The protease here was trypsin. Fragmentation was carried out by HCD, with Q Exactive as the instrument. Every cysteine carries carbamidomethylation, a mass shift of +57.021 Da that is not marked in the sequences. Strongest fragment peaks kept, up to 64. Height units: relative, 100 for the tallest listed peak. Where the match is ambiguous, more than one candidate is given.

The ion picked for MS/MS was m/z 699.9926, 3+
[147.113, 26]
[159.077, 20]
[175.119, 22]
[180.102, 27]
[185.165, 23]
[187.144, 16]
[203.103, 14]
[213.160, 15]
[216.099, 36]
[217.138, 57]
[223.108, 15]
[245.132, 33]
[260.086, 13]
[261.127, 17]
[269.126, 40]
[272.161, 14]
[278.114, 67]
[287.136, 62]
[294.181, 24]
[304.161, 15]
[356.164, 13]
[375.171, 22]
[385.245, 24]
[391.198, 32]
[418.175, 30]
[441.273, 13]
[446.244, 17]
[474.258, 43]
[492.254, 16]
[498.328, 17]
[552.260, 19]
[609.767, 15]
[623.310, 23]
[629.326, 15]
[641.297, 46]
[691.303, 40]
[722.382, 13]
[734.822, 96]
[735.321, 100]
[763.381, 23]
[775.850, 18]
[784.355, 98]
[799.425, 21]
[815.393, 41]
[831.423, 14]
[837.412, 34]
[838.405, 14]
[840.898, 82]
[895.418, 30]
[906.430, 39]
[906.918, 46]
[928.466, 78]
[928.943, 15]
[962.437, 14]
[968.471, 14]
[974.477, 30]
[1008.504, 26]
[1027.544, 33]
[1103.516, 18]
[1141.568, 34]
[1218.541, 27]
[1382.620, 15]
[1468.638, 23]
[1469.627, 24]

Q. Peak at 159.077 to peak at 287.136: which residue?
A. Spacing 128.059 -> glutamine (Q), residue mass 128.059.

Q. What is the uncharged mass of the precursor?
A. From (m/z − 1.00728) × 3 we get 2096.956 Da.

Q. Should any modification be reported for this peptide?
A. No modification to report.

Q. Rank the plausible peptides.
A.
#1 ASQMIVSYDEHDVNNTFK [confident]

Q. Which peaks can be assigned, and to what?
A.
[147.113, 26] y1
[159.077, 20] b2
[175.119, 22] n/a
[180.102, 27] n/a
[185.165, 23] internal-IV-CO
[187.144, 16] n/a
[203.103, 14] n/a
[213.160, 15] internal-IV
[216.099, 36] internal-SQ
[217.138, 57] internal-MI-CO
[223.108, 15] n/a
[245.132, 33] internal-MI
[260.086, 13] n/a
[261.127, 17] n/a
[269.126, 40] b3-H2O
[272.161, 14] n/a
[278.114, 67] n/a
[287.136, 62] b3
[294.181, 24] y2
[304.161, 15] n/a
[356.164, 13] n/a
[375.171, 22] n/a
[385.245, 24] n/a
[391.198, 32] n/a
[418.175, 30] b4
[441.273, 13] n/a
[446.244, 17] n/a
[474.258, 43] n/a
[492.254, 16] n/a
[498.328, 17] n/a
[552.260, 19] y9++
[609.767, 15] y10++
[623.310, 23] y5
[629.326, 15] n/a
[641.297, 46] n/a
[691.303, 40] y11++
[722.382, 13] y6
[734.822, 96] y12++
[735.321, 100] y12++ isotope
[763.381, 23] n/a
[775.850, 18] y13-NH3++
[784.355, 98] y13++
[799.425, 21] n/a
[815.393, 41] n/a
[831.423, 14] n/a
[837.412, 34] y7
[838.405, 14] n/a
[840.898, 82] y14++
[895.418, 30] n/a
[906.430, 39] n/a
[906.918, 46] n/a
[928.466, 78] n/a
[928.943, 15] n/a
[962.437, 14] n/a
[968.471, 14] n/a
[974.477, 30] y8
[1008.504, 26] n/a
[1027.544, 33] n/a
[1103.516, 18] y9
[1141.568, 34] n/a
[1218.541, 27] y10
[1382.620, 15] n/a
[1468.638, 23] y12
[1469.627, 24] n/a

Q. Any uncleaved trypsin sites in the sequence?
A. Zero.

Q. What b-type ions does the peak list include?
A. b2, b3 and b4.

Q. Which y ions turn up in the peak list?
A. y1, y2, y5, y6, y7, y8, y9, y10, y11, y12, y13 and y14.